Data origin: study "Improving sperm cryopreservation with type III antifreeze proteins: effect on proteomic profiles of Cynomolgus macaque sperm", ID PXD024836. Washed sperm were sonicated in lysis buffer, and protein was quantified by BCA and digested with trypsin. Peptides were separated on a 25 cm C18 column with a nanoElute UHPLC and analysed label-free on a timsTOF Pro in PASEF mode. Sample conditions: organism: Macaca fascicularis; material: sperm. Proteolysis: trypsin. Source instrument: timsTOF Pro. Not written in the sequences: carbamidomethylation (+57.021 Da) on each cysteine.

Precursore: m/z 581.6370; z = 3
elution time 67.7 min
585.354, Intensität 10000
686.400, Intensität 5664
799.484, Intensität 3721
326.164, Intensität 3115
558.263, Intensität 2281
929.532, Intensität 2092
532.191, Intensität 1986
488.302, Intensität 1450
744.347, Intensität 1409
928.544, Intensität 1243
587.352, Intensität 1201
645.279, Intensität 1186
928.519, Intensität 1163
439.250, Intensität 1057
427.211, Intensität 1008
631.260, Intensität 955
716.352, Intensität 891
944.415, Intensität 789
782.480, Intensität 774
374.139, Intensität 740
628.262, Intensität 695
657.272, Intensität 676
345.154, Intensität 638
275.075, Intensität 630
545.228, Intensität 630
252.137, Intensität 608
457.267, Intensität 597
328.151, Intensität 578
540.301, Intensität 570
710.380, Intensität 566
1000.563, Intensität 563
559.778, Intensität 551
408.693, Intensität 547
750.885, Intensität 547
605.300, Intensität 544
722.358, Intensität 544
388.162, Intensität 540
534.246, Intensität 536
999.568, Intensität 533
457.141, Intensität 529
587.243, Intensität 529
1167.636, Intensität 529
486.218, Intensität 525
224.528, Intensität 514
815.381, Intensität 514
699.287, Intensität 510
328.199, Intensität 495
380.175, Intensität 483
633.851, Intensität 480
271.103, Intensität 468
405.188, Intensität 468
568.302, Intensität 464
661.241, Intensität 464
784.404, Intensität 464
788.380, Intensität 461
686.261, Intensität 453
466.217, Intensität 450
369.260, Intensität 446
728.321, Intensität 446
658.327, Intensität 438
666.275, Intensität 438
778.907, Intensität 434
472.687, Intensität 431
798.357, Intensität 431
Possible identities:
#1 VALCNWAELTPEVLK: very strong
Mods: only the fixed ones; Precursor mass error: -10.4 ppm; Intensity explained: 55%; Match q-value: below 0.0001; Residues the ladder does not order: V1-N5, E12-K15
Marked peaks: 585.35 = y5, 686.40 = y6, 799.48 = y7, 558.26 = b5, 532.19 = int. CNWA, 488.30 = y4, 744.35 = b6, 928.52 = y8, 439.25 = int. PEVL, 427.21 = int. TPEV, 716.35 = a6, 944.42 = b8, 345.15 = int. ALC, 275.08 = int. CN, 1000.56 = y9 13C, 388.16 = int. LCN, 999.57 = y9, 1167.64 = y10-H2O, 815.38 = b7, 798.36 = b7-NH3